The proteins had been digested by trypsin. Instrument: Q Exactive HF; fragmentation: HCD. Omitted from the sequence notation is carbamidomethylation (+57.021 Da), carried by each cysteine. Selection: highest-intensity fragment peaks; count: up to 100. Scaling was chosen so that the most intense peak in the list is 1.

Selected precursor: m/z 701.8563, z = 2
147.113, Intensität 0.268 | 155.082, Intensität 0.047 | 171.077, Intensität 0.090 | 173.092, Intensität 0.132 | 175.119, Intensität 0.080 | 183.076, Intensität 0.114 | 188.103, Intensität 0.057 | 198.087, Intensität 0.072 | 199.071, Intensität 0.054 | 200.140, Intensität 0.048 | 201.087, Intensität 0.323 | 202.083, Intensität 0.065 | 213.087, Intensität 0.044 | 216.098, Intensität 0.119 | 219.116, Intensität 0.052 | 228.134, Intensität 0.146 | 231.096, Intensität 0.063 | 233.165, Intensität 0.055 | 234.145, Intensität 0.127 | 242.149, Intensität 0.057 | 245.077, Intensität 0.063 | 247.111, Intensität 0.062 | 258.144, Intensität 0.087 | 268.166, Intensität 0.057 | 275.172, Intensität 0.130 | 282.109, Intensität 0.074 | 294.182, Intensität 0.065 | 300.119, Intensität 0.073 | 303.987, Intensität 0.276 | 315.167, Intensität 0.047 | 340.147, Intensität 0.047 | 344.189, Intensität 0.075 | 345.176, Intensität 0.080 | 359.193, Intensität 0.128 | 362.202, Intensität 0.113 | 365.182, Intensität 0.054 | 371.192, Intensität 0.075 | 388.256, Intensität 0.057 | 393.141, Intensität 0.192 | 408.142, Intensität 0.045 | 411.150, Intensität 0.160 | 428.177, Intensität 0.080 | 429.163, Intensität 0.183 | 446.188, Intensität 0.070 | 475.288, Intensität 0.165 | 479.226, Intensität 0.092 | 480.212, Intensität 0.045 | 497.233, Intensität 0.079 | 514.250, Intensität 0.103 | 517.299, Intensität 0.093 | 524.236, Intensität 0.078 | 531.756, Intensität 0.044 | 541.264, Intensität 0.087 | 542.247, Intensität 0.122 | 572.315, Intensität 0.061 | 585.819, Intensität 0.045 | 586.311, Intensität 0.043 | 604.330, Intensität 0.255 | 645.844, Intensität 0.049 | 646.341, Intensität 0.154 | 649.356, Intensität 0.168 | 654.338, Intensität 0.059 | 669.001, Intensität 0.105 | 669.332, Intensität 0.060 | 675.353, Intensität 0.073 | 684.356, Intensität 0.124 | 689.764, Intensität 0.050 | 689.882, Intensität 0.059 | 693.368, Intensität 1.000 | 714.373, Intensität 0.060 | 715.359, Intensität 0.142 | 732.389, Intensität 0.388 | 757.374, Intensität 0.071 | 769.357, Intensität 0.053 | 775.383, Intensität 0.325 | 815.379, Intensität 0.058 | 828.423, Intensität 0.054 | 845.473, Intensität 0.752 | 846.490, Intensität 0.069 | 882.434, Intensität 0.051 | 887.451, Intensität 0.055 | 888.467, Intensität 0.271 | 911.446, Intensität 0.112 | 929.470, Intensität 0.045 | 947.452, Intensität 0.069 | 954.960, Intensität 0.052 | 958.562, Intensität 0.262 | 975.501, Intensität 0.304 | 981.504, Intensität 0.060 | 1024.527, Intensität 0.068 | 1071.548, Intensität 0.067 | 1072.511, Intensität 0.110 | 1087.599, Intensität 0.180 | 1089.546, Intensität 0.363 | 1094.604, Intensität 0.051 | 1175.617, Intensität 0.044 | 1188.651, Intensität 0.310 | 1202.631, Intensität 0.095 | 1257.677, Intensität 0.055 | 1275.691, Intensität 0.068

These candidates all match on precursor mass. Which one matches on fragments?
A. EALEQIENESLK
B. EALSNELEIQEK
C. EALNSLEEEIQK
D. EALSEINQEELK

Answer: C
The b and y ion matches total 5 for A, 8 for B, 12 for C and 6 for D.

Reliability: very high, 99%
Fragment annotation: 147.11 [y1]; 173.09 [a2]; 183.08 [b2-H2O]; 201.09 [b2]; 258.14 [y2-NH3]; 275.17 [y2]; 315.17 [int. LNS]; 371.19 [int. EIQ]; 388.26 [y3]; 497.23 [b5-H2O]; 517.30 [y4]; 646.34 [y5]; 757.37 [b7]; 775.38 [y6]; 888.47 [y7]; 975.50 [y8]; 1072.51 [y9-NH3]; 1089.55 [y9]; 1202.63 [y10]